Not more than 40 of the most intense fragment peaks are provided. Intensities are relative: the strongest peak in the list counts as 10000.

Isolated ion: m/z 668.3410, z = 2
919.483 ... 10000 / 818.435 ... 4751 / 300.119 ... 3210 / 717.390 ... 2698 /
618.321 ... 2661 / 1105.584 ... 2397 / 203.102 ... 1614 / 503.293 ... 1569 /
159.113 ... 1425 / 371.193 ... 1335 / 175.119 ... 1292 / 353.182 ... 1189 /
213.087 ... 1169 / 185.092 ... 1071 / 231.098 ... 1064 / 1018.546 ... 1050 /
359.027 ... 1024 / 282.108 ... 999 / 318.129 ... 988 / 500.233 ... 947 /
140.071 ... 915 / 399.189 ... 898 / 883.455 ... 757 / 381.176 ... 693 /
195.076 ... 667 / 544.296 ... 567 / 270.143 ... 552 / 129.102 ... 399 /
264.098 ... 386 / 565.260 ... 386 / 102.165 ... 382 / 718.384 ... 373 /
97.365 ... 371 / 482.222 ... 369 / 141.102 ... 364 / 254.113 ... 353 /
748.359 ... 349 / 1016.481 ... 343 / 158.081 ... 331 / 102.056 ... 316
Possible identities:
* ETSVTTVDNTIR (high, 99%)
PTMs: none | Calculated mass: 1334.6678 Da | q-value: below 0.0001 | From protein: Histidine utilization repressor (Pden_4940, A1BBV6) | Order not fixed by the main ion series: E1-T2, N9-I11
Annotation:
919.483 ... 10000 "y8" / 818.435 ... 4751 "y7" / 300.119 ... 3210 "b3-H2O" / 717.390 ... 2698 "y6" /
618.321 ... 2661 "y5" / 1105.584 ... 2397 "y10" / 203.102 ... 1614 "a2" / 503.293 ... 1569 "y4" /
159.113 ... 1425 "n/a" / 371.193 ... 1335 "n/a" / 175.119 ... 1292 "y1" / 353.182 ... 1189 "n/a" /
213.087 ... 1169 "b2-H2O" / 185.092 ... 1071 "n/a" / 231.098 ... 1064 "b2" / 1018.546 ... 1050 "y9" /
359.027 ... 1024 "n/a" / 282.108 ... 999 "n/a" / 318.129 ... 988 "b3" / 500.233 ... 947 "b5-H2O" /
140.071 ... 915 "n/a" / 399.189 ... 898 "b4-H2O" / 883.455 ... 757 "n/a" / 381.176 ... 693 "n/a" /
195.076 ... 667 "n/a" / 544.296 ... 567 "y10-H2O^2+" / 270.143 ... 552 "n/a" / 129.102 ... 399 "n/a" /
264.098 ... 386 "n/a" / 565.260 ... 386 "n/a" / 102.165 ... 382 "n/a" / 718.384 ... 373 "n/a" /
97.365 ... 371 "n/a" / 482.222 ... 369 "n/a" / 141.102 ... 364 "n/a" / 254.113 ... 353 "n/a" /
748.359 ... 349 "n/a" / 1016.481 ... 343 "n/a" / 158.081 ... 331 "n/a" / 102.056 ... 316 "a1"

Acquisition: organism=Paracoccus denitrificans SD1. Sample details: material: cells. For digestion, trypsin was used. The fragmentation method was HCD, and the measurements were made on Orbitrap Exploris 480.